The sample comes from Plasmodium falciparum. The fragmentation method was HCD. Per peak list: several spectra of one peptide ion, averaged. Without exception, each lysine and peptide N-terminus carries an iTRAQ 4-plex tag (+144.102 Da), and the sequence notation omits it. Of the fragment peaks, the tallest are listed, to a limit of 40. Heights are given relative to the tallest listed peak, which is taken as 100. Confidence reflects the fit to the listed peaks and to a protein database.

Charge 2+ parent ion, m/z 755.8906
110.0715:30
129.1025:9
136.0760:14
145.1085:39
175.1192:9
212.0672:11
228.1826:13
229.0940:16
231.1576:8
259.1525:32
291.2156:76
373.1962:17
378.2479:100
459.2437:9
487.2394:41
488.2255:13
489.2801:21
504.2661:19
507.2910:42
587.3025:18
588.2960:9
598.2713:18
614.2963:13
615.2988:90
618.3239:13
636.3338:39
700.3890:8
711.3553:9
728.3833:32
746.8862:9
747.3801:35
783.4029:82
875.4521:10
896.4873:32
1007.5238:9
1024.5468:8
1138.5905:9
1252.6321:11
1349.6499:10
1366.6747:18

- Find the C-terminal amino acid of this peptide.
  Lysine, K.

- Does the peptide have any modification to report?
  The answer is no.

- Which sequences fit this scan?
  {"NNNQIFEESK": 0.99}

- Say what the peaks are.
  145.1085: intact tag; 229.0940: NN internal; 231.1576: a1; 259.1525: b1; 291.2156: y1; 373.1962: b2; 378.2479: y2; 459.2437: a3; 487.2394: b3; 489.2801: y3-H2O; 504.2661: y7-NH3(2+); 507.2910: y3; 587.3025: a4; 588.2960: a4+i; 598.2713: b4-NH3; 615.2988: b4; 618.3239: y4-H2O; 636.3338: y4; 700.3890: a5; 711.3553: b5-NH3; 728.3833: b5; 746.8862: p-H2O(2+); 747.3801: p-NH3(2+); 783.4029: y5; 875.4521: b6; 896.4873: y6; 1007.5238: y7-NH3; 1024.5468: y7; 1138.5905: y8; 1252.6321: y9

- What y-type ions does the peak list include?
  y1, y2, y3, y4, y5, y6, y7, y8 and y9.

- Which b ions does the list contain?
  b1, b2, b3, b4, b5 and b6.

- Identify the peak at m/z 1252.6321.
  The peak at m/z 1252.6321 is the ion y9, which here means the last 9 residues (NNQIFEESK), charge 1+.